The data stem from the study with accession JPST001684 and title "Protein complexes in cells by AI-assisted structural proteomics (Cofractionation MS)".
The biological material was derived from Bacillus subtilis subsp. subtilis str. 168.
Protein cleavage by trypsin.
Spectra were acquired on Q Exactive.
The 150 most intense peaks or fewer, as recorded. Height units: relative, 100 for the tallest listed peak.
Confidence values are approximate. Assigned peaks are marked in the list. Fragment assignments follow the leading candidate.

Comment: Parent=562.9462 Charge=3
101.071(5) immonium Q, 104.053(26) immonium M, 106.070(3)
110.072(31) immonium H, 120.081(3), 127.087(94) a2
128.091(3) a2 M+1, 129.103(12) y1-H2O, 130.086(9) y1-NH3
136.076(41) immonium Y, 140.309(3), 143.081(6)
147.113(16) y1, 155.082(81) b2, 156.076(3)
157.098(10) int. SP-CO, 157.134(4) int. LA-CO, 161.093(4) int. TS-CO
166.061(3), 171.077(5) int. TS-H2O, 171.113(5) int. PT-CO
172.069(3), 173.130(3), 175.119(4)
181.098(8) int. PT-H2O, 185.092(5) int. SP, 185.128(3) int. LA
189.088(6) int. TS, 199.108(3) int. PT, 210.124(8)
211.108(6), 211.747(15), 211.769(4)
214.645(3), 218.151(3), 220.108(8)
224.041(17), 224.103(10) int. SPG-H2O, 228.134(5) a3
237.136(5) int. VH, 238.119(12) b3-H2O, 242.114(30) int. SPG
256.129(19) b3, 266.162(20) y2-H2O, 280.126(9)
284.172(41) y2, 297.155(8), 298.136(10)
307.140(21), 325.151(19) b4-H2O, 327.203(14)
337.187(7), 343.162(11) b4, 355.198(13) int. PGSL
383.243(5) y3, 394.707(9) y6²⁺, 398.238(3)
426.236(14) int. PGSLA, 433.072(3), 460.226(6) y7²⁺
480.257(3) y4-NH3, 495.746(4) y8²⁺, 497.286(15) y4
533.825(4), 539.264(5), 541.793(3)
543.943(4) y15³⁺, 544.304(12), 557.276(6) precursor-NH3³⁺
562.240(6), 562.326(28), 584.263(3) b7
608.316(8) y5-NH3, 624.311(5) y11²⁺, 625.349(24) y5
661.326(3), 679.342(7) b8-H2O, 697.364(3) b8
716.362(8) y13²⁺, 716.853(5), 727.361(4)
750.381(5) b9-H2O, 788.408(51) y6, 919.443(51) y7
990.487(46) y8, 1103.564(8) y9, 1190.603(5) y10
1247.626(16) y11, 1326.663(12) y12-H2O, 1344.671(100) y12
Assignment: GPTSPGSLAMYQNVHK 99%
Monoisotopic mass: 1685.8195 Da
Explained intensity: 80%
Cleavages seen: 15 of 15
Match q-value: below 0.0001
Protein match: Uncharacterized HTH-type transcriptional regulator YdgG (ydgG, P96705)
Taxon: Bacillus subtilis
Precursor neutral mass: 1685.817 Da
Order not fixed by the main ion series: none